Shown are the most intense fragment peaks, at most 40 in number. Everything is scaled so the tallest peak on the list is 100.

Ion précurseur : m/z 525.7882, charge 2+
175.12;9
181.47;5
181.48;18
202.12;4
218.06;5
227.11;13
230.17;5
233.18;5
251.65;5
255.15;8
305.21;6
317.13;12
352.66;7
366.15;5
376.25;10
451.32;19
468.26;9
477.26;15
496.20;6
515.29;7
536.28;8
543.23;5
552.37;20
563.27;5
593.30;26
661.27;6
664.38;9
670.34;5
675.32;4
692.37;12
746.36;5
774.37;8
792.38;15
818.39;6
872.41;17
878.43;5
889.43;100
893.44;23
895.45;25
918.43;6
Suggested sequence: [TMTpro]-AC[Carbamidomethyl]GVSRP
Match probability: 0.98
PTMs: a TMTpro tag on the N-terminus and carbamidomethylation on C2
Mass error: +0.6 ppm
Matched intensity: 21%
Bond coverage: 5 of 6
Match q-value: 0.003
Protein: NHP2-like protein 1 (SNU13, P55769)
Species: Homo sapiens
Observed mass: 1049.562 Da
Marked peaks: b3+ (593.30), b4+ (692.37), b1+ (376.25), b6++ (468.26), a4+ (664.38), b2+ (536.28), y2-NH3+ (255.15), y5+ (515.29), intact tag (305.21), y6+ (675.32)

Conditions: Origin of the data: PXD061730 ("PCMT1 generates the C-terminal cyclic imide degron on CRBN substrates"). The study covers Homo sapiens and Mus musculus. The study tests whether the enzyme PCMT1 forms the C-terminal cyclic imide degron recognised by cereblon (CRBN), and how PCMT1 and CRBN regulate substrates such as GLUL and PPA1. The deposited runs are high-pH fractions of one TMT-multiplexed proteome of hippocampus from wild-type and Crbn knockout mice, with 4 mice per genotype. For digestion, trypsin was used. Acquisition: HCD on Orbitrap Eclipse.